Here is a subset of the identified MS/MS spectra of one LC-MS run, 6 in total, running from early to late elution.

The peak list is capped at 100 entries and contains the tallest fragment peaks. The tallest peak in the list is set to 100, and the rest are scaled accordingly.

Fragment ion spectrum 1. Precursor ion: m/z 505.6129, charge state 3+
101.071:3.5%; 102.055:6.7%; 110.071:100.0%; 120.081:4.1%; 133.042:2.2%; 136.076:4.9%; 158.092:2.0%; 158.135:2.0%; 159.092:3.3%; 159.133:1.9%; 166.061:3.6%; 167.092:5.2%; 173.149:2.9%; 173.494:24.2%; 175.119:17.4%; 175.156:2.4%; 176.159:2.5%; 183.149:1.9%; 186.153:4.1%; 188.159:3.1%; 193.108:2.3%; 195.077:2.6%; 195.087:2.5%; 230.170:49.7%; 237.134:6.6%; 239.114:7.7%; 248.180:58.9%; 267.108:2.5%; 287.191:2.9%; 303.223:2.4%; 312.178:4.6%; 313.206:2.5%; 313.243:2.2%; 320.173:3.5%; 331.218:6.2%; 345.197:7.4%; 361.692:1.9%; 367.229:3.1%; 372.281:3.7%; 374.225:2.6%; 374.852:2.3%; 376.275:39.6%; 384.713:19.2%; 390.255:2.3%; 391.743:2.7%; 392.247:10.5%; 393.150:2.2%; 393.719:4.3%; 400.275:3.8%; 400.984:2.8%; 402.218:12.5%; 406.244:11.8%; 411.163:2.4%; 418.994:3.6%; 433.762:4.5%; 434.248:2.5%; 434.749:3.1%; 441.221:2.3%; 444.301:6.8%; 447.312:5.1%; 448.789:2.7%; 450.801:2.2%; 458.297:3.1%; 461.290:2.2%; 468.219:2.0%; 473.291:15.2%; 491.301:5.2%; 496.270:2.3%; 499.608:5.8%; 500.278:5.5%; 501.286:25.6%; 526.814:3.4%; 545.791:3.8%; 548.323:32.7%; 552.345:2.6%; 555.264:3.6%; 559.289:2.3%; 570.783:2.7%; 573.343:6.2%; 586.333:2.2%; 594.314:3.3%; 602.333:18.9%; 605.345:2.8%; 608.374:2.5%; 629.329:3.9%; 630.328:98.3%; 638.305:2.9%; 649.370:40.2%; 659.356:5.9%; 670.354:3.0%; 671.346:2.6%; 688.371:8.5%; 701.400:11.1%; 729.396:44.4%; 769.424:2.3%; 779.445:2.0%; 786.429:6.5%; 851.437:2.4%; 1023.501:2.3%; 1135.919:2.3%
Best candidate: (tmt)-DGVEVHTGDK(tmt)
Reliability: 99%
Other candidates: none found
Calculated monoisotopic mass: 1513.8142 Da; Explained intensity: 62%; Neutral mass: 1513.817 Da
Fragment assignments: 376.28 = y1; 491.30 = y2; 548.32 = y3; 649.37 = y4; 786.43 = y5; 393.72 = y5^2; 345.20 = b1; 402.22 = b2; 501.29 = b3; 630.33 = b4; 729.40 = b5; 384.71 = y5-H2O^2; 434.25 = y6-H2O^2; 374.23 = a2; 473.29 = a3; 602.33 = a4; 701.40 = a5; 499.61 = prec-H2O^3; 237.13 = int(VH); 239.11 = int(HT); 411.16 = int(HTGD); 102.06 = imm. E; 110.07 = imm. H; 230.17 = cleaved tag
Likely co-fragmented peptide: (tmt)-TLEDQM(ox)NEHR (3+), giving 175.12 = y1; 312.18 = y2; 441.22 = y3; 444.30 = b2; 555.26 = y4; 573.34 = b3; 688.37 = b4

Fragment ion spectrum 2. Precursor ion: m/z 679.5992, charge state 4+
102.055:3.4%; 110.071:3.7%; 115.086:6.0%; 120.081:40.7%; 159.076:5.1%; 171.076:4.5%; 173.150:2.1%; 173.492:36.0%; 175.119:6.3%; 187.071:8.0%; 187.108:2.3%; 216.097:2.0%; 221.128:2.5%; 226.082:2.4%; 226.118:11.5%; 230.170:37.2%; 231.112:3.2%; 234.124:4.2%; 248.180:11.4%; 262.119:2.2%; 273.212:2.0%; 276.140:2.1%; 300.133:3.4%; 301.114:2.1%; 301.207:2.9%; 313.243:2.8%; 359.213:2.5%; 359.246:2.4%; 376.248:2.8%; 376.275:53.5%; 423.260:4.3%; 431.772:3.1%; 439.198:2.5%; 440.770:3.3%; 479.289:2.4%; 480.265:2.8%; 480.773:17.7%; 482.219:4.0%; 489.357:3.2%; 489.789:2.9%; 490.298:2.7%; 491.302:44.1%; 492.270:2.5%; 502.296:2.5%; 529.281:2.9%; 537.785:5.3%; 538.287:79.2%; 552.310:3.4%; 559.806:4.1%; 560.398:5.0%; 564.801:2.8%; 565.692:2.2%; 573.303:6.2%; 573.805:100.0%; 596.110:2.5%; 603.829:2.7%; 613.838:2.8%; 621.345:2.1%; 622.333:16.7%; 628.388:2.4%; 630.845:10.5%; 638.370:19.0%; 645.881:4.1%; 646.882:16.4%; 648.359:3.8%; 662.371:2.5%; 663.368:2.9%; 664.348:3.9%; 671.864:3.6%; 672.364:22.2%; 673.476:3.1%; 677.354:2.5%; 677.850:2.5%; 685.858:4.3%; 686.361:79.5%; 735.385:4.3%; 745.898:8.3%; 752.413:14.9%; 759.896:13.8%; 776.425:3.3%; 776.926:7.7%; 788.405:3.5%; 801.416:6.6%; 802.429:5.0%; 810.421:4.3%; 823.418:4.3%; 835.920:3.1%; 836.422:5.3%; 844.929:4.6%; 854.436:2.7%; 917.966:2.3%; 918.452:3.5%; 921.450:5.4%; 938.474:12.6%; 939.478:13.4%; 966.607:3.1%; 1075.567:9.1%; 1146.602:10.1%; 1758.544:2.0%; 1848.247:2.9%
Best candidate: (tmt)-EK(tmt)EDDAPQFTSAGENFDK(tmt)
Reliability: 99%
Other candidates: none found
Calculated monoisotopic mass: 2714.3644 Da; Explained intensity: 69%; Neutral mass: 2714.368 Da
Fragment assignments: 376.28 = y1; 491.30 = y2; 638.37 = y3; 752.41 = y4; 938.47 = y6; 359.21 = b1; 423.26 = b3^2; 480.77 = b4^2; 1075.57 = b5; 538.29 = b5^2; 1146.60 = b6; 573.81 = b6^2; 622.33 = b7^2; 686.36 = b8^2; 759.90 = b9^2; 810.42 = b10^2; 917.97 = b13^2; 359.25 = y1-NH3; 621.35 = y3-NH3; 735.39 = y4-NH3; 921.45 = y6-NH3; 529.28 = b5-H2O^2; 564.80 = b6-H2O^2; 677.35 = b8-H2O^2; 677.85 = b8-NH3^2; 801.42 = b10-H2O^2; 844.93 = b11-H2O^2; 159.08 = int(SA); 187.07 = int(DA); 216.10 = int(SAG); 226.12 = int(PQ); 234.12 = int(NF-CO); 262.12 = int(NF); 301.11 = int(GEN); 102.06 = imm. E; 120.08 = imm. F; 230.17 = cleaved tag; 939.48 = y6 M+1

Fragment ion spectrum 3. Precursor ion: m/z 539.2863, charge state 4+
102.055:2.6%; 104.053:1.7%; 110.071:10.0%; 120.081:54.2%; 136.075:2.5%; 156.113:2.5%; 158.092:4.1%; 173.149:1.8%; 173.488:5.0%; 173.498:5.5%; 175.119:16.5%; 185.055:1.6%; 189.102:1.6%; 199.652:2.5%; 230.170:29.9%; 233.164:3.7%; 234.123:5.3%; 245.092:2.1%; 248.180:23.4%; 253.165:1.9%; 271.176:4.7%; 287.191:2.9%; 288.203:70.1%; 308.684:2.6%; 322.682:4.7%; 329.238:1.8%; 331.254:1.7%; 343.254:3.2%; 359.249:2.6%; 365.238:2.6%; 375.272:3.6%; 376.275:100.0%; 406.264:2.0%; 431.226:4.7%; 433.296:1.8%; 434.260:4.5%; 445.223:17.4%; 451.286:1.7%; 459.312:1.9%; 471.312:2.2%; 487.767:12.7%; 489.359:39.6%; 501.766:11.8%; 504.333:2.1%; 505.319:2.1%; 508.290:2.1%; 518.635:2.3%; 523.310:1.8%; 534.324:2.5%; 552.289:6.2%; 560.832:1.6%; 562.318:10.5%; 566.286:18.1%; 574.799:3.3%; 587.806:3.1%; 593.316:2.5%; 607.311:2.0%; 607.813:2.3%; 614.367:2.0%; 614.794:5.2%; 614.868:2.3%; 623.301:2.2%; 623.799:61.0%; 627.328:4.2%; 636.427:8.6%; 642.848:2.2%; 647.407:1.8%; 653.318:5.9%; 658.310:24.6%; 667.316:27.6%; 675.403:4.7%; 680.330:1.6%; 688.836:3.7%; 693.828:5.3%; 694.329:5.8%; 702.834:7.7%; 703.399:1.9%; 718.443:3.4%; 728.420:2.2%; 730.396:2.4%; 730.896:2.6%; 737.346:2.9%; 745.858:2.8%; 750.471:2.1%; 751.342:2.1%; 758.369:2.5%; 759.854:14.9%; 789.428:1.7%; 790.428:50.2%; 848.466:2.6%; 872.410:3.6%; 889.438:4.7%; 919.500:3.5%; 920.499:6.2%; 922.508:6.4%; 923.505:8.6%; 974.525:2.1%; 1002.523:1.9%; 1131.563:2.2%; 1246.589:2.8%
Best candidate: (tmt)-REEMNLEDSANFIK(tmt)
Reliability: 99%
Other candidates: none found
Calculated monoisotopic mass: 2153.1192 Da; Explained intensity: 55%; Neutral mass: 2153.116 Da
Fragment assignments: 376.28 = y1; 489.36 = y2; 636.43 = y3; 750.47 = y4; 322.68 = b3^2; 889.44 = b5; 445.22 = b5^2; 1002.52 = b6; 501.77 = b6^2; 1131.56 = b7; 566.29 = b7^2; 1246.59 = b8; 623.80 = b8^2; 667.32 = b9^2; 702.83 = b10^2; 759.85 = b11^2; 359.25 = y1-NH3; 627.33 = b3-NH3; 758.37 = b4-NH3; 872.41 = b5-NH3; 614.79 = b8-H2O^2; 658.31 = b9-H2O^2; 693.83 = b10-H2O^2; 751.34 = b11-NH3^2; 974.53 = a6; 102.06 = imm. E; 104.05 = imm. M; 120.08 = imm. F; 230.17 = cleaved tag; 694.33 = b10-H2O^2 M+1

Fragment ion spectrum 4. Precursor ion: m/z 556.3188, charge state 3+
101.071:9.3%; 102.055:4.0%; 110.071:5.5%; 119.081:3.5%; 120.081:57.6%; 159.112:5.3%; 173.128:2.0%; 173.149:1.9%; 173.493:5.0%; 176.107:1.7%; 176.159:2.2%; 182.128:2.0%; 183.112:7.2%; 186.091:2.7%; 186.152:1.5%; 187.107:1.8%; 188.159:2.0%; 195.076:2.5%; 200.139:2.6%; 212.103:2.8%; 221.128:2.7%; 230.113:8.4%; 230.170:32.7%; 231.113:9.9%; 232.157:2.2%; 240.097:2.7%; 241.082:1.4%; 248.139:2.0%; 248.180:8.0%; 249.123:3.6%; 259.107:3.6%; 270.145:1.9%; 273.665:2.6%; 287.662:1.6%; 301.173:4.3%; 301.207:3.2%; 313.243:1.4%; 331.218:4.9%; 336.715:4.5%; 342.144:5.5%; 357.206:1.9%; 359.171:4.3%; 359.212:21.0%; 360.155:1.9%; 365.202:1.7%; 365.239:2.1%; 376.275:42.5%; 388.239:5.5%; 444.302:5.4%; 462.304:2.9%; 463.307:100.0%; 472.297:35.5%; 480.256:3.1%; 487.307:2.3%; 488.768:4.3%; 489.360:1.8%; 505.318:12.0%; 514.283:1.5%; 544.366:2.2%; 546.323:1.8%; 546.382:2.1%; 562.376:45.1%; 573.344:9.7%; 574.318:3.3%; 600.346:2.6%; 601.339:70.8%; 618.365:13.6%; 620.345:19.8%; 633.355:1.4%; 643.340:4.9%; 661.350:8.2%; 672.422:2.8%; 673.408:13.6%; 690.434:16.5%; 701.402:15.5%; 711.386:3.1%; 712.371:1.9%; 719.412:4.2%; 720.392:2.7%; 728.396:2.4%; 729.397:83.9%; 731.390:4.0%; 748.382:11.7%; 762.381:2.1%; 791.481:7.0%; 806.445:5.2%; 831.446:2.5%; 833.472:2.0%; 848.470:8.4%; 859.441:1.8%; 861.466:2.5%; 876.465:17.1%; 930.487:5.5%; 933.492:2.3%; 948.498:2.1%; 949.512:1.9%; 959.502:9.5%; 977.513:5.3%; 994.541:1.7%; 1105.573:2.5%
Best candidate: (tmt)-ELEQFTQVSK(tmt)
Reliability: 99%
Other candidates: none found
Calculated monoisotopic mass: 1665.9343 Da; Explained intensity: 74%; Neutral mass: 1665.935 Da
Fragment assignments: 376.28 = y1; 463.31 = y2; 232.16 = y2^2; 562.38 = y3; 690.43 = y4; 791.48 = y5; 359.21 = b1; 472.30 = b2; 601.34 = b3; 729.40 = b4; 876.47 = b5; 977.51 = b6; 1105.57 = b7; 544.37 = y3-H2O; 672.42 = y4-H2O; 673.41 = y4-NH3; 336.72 = y4-H2O^2; 711.39 = b4-H2O; 712.37 = b4-NH3; 859.44 = b5-NH3; 959.50 = b6-H2O; 331.22 = a1; 444.30 = a2; 573.34 = a3; 701.40 = a4; 848.47 = a5; 949.51 = a6; 159.11 = int(VS-CO); 187.11 = int(VS); 212.10 = int(TQ-H2O); 221.13 = int(FT-CO); 230.11 = int(TQ); 231.11 = int(FT-H2O); 249.12 = int(FT); 101.07 = imm. Q; 102.06 = imm. E; 120.08 = imm. F; 230.17 = cleaved tag
Likely co-fragmented peptide: (tmt)-ASWSSLSVDEK(tmt) (3+), giving 388.24 = b2; 505.32 = y2; 574.32 = b3; 620.35 = y3; 661.35 = b4; 719.41 = y4; 748.38 = b5; 806.45 = y5; 861.47 = b6; 948.50 = b7

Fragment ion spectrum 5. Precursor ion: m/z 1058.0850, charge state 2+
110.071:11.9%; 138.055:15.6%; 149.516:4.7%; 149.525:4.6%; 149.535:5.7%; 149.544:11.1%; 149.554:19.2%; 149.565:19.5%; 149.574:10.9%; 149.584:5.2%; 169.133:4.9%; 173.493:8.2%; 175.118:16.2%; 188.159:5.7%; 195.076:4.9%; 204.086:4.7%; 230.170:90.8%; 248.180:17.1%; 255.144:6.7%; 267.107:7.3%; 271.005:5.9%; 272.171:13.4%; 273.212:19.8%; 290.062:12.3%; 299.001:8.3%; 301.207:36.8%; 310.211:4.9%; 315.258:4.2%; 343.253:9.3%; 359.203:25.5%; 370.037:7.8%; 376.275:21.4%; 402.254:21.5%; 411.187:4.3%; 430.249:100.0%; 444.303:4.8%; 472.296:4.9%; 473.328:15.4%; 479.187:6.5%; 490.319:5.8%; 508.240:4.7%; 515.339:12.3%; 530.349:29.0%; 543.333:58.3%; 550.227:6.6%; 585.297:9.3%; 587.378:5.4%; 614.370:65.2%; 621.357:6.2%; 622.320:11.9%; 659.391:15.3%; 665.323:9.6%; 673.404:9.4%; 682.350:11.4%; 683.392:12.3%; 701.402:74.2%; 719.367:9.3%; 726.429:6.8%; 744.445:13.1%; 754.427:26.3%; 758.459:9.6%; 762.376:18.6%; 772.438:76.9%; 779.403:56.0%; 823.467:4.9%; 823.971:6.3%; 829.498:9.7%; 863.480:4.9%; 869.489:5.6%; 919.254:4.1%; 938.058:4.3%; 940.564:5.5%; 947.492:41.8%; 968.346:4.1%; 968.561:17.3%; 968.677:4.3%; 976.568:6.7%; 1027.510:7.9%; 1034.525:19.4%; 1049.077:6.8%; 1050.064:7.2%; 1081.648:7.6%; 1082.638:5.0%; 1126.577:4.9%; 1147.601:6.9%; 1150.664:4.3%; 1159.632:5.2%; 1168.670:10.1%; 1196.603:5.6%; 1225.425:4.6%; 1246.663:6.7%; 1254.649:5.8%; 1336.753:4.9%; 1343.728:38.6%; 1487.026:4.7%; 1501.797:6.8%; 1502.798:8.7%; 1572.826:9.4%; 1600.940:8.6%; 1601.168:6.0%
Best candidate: (tmt)-AELASAPVLSPAPPPESPR
Reliability: 99%
Other candidates: none found
Calculated monoisotopic mass: 2114.1575 Da; Explained intensity: 67%; Neutral mass: 2114.155 Da
Fragment assignments: 175.12 = y1; 272.17 = y2; 359.20 = y3; 585.30 = y5; 682.35 = y6; 779.40 = y7; 947.49 = y9; 1034.53 = y10; 1147.60 = y11; 1343.73 = y13; 1501.80 = y15; 1572.83 = y16; 301.21 = b1; 430.25 = b2; 543.33 = b3; 614.37 = b4; 701.40 = b5; 772.44 = b6; 869.49 = b7; 968.56 = b8; 1081.65 = b9; 1168.67 = b10; 1336.75 = b12; 255.14 = y2-NH3; 665.32 = y6-NH3; 762.38 = y7-NH3; 683.39 = b5-H2O; 754.43 = b6-H2O; 1150.66 = b10-H2O; 273.21 = a1; 402.25 = a2; 515.34 = a3; 673.40 = a5; 744.45 = a6; 940.56 = a8; 1049.08 = prec-H2O^2; 310.21 = int(PVL); 411.19 = int(PPES); 508.24 = int(PPPES); 230.17 = cleaved tag; 1502.80 = y15 M+1

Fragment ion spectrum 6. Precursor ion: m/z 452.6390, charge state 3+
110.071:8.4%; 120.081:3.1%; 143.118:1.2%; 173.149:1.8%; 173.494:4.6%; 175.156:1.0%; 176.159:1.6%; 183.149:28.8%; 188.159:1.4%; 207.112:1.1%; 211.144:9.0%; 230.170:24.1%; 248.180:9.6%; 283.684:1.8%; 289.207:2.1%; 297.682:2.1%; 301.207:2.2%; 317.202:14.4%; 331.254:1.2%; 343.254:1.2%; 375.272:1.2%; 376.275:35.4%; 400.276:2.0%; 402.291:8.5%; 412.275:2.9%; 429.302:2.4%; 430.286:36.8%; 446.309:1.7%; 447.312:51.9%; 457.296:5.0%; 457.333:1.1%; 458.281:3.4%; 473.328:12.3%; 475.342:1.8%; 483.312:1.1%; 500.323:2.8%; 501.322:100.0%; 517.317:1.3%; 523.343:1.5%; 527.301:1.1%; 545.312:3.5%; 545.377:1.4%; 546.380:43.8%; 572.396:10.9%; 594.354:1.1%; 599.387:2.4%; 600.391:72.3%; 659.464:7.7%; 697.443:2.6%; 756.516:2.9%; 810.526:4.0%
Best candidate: (tmt)-SLAVPIVAK(tmt)
Reliability: 99%
Other candidates: none found
Calculated monoisotopic mass: 1354.8954 Da; Explained intensity: 87%; Neutral mass: 1354.895 Da
Fragment assignments: 376.28 = y1; 447.31 = y2; 546.38 = y3; 659.46 = y4; 756.52 = y5; 317.20 = b1; 430.29 = b2; 501.32 = b3; 600.39 = b4; 697.44 = b5; 810.53 = b6; 429.30 = y2-H2O; 412.28 = b2-H2O; 483.31 = b3-H2O; 289.21 = a1; 402.29 = a2; 473.33 = a3; 572.40 = a4; 183.15 = int(PI-CO); 211.14 = int(PI); 230.17 = cleaved tag

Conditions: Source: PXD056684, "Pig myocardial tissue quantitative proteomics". The sample comes from Sus scrofa domesticus. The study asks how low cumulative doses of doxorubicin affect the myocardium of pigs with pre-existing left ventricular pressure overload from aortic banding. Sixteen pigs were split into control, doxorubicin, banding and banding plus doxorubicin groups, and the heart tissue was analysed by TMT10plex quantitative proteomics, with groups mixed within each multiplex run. Myocardial proteins were digested with trypsin on 30K filters and labelled with TMT10plex. Peptides were separated on a 50 cm C18 nano-column with a 300 min gradient and analysed on an Orbitrap Fusion by DDA with HCD fragmentation. The sample: strain: Large White; material: myocardial tissue. Enzyme used for proteolysis: trypsin. Instrument and fragmentation method: Orbitrap Fusion, HCD.